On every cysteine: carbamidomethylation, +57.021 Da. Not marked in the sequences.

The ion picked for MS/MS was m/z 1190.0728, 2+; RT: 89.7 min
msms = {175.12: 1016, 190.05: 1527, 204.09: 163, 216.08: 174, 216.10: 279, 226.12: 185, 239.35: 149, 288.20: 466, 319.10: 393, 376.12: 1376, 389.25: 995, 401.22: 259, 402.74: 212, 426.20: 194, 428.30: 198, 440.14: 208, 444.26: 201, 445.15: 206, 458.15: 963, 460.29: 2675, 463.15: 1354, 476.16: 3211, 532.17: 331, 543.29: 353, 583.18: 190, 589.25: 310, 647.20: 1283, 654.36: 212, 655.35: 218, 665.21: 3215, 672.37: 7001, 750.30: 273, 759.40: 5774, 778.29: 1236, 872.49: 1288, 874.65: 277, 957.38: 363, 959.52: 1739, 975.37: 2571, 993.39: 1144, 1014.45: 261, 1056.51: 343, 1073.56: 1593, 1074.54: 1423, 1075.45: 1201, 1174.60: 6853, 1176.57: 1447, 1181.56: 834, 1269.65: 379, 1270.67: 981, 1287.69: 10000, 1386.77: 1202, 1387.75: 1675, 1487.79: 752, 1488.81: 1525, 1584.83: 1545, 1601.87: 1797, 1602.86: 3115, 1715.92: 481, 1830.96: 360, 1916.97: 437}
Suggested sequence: [Acetyl]-M[Oxidation]EGSSDINTVLTNSLSPDATLR
Reliability: 99%
Mods: acetylation on the N-terminus and oxidation on M1 | Formula: C97H163N27O40S | Precursor error: +1.6 ppm | Matched intensity: 76% | Bonds covered: 19 of 21 | Measured neutral mass: 2378.131 Da | Residues whose order the peaks leave open: S5-D6, P17-D18
Fragment ions:
y12	1287.69
y6	672.37
y11	1174.60
y7	759.40
b6	665.21
y4	460.29
b9-H2O	975.37
y15	1601.87
y9	959.52
y10	1073.56
y15-NH3	1584.83
b1	190.05
b3	376.12
b4	463.15
y8	872.49
b6-H2O	647.20
b7	778.29
y13	1386.77
b9	993.39
y1	175.12
y3	389.25
y12-NH3	1270.67
precursor-NH3²⁺	1181.56
y14	1487.79
y2	288.20
y18	1916.97
b2	319.10
b5-H2O	532.17
internal NT	216.10
a7	750.30
y6-NH3	655.35
y6-H2O	654.36
b4-H2O	445.15

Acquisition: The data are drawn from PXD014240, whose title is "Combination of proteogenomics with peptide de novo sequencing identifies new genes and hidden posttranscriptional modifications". The sample was obtained from Sordaria macrospora. Sample details: strain: R19027 (wild type); genotype: wild type; genome: PRJNA391581; material: mycelium; time: 7 days; medium: BMM liquid medium; method: trypsin digestion, pH 8. Protease for the digest: trypsin.